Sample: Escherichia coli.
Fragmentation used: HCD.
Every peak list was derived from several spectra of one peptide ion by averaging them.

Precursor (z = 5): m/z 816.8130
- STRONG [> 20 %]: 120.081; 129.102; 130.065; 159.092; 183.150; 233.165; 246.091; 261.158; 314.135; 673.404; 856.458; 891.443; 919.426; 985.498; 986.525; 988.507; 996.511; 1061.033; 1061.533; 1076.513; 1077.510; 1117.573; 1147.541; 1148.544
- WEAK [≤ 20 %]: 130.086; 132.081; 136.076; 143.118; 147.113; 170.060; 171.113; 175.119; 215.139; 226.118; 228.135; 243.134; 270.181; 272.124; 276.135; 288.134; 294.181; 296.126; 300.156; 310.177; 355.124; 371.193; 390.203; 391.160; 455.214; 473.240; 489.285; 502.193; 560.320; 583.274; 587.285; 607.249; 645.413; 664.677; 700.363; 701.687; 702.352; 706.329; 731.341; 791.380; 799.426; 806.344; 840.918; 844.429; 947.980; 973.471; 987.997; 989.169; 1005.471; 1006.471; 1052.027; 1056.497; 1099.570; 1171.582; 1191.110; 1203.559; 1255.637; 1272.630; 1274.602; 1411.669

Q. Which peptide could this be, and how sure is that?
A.
#1 KNVFALPTDMPIEDGAFIEPITVGLHAFHLAQGC(cam)ENK (firm)

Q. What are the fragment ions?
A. imm F 120.081; y1-H2O 129.102; y1-NH3 130.086; y1 147.113; b2-NH3 226.118; y2 261.158; int. VGL 270.181; int. GAF 276.135; int. PTD-H2O 296.126; int. PTD 314.135; y3 390.203; int. DGAF 391.160; int. PIED 455.214; b4 489.285; b5 560.320; int. PIEDGA 583.274; y5 607.249; a6 645.413; y18³⁺ 664.677; b6 673.404; y12²⁺ 706.329; y14²⁺ 791.380; y7 806.344; y15²⁺ 840.918; y16²⁺ 891.443; y8 919.426; y17²⁺ 947.980; b9 986.525; y18-NH3²⁺ 987.997; y27³⁺ 988.507; y18²⁺ 996.511; y19-H2O²⁺ 1052.027; y9 1056.497; y19²⁺ 1061.033; y19²⁺ iso1 1061.533; b10-H2O 1099.570; b10 1117.573; y21²⁺ 1191.110; y10 1203.559; y11 1274.602; y12 1411.669

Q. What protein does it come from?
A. Galactitol 1-phosphate 5-dehydrogenase (gatD, P0A9S3), residues 126 to 162.

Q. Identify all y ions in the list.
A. y1, y2, y3, y5, y7, y8, y9, y10, y11, y12, y14, y15, y16, y17, y18, y19, y21 and y27.